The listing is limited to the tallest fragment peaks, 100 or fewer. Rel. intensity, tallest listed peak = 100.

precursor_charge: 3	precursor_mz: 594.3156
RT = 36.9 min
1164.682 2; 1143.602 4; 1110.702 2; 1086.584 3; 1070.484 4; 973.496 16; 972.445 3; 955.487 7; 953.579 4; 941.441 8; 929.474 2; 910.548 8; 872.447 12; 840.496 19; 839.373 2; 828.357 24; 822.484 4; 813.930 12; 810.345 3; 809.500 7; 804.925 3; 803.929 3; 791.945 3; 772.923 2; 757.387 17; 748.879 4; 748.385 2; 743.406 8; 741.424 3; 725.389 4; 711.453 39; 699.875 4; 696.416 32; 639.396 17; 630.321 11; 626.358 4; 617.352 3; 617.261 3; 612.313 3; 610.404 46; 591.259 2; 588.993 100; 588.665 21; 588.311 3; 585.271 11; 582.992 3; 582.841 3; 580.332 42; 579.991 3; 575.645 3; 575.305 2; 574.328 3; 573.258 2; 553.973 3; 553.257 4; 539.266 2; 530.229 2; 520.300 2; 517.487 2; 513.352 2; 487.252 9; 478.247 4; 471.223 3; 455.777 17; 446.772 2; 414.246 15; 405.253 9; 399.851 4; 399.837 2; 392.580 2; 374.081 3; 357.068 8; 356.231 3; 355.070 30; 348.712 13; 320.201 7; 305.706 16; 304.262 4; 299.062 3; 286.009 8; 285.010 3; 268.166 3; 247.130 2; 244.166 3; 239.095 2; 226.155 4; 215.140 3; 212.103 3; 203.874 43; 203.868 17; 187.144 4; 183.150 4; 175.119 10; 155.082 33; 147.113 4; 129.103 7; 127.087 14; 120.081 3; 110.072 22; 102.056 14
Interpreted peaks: imm. E at 102.06 | a2+ at 127.09 | y1-H2O+ at 129.10 | y1+ at 147.11 | b2+ at 155.08 | y2-H2O+ at 226.16 | y2+ at 244.17 | b3+ at 268.17 | y5++ at 305.71 | y6++ at 356.23 | y4+ at 513.35 | b5+ at 530.23 | y10-NH3++ at 574.33 | y15+++ at 575.31 | y10++ at 582.84 | parent-H2O+++ at 588.31 | y5+ at 610.40 | b6+ at 617.26 | y11-H2O++ at 617.35 | y11++ at 626.36 | y12++ at 699.88 | y6+ at 711.45 | y13-CH4SO++ at 725.39 | y13-H2O++ at 748.39 | y13-NH3++ at 748.88 | y13++ at 757.39 | y14-H2O++ at 804.93 | b8-H2O+ at 810.35 | y14++ at 813.93 | y7-H2O+ at 822.48 | b8+ at 828.36 | y7+ at 840.50 | b9+ at 941.44 | y8+ at 953.58 | b10+ at 1070.48 | y10+ at 1164.68
Peptide call: GPIDM[Oxidation]SPNIETPLRPK
Conf.: 99%
Lower-ranked matches: -
Mods: oxidation on M5
Formula: C77H129N21O25S
Error: +3.4 ppm
Residues the ladder does not order: P7-N8, L13-R14

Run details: The sample is from Homo sapiens. Experimental condition: strain: U2OS; material: cells; method: Q Exactive HF; fraction: F4. The protease here was trypsin. Spectra were acquired by HCD fragmentation.